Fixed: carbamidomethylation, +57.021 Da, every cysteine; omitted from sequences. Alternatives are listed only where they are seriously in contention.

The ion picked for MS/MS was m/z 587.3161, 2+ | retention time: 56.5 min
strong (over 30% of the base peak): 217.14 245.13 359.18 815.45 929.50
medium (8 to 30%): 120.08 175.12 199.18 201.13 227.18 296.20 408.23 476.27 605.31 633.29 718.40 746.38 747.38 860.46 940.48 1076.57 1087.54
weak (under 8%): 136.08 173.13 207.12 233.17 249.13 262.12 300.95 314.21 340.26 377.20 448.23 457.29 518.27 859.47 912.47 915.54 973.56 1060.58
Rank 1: PFNPLEVMAR
Estimated confidence: very high, 99%
Close rivals: none close
Theoretical neutral mass: 1172.6012 Da; Error: +14.0 ppm; Share of listed intensity explained: 71%; Backbone bonds with an ion: 8 of 9; Neutral mass: 1172.618 Da; Residues the ladder does not order: M8-A9
Interpreted peaks: 120.08: immonium F, 175.12: y1, 217.14: a2, 245.13: b2, 262.12: int(FN), 359.18: b3, 377.20: y3, 408.23: y7^2, 476.27: y4, 605.31: y5, 718.40: y6, 815.45: y7, 912.47: y8-NH3, 929.50: y8, 1076.57: y9

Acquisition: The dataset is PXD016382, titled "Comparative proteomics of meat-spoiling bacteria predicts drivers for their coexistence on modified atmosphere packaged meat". Conditions of this sample: material: bacterial cells; medium: meat simulation medium; time: exponential growth phase. The peptides result from digestion with trypsin. MS/MS on Q Exactive HF-X, fragmentation by HCD.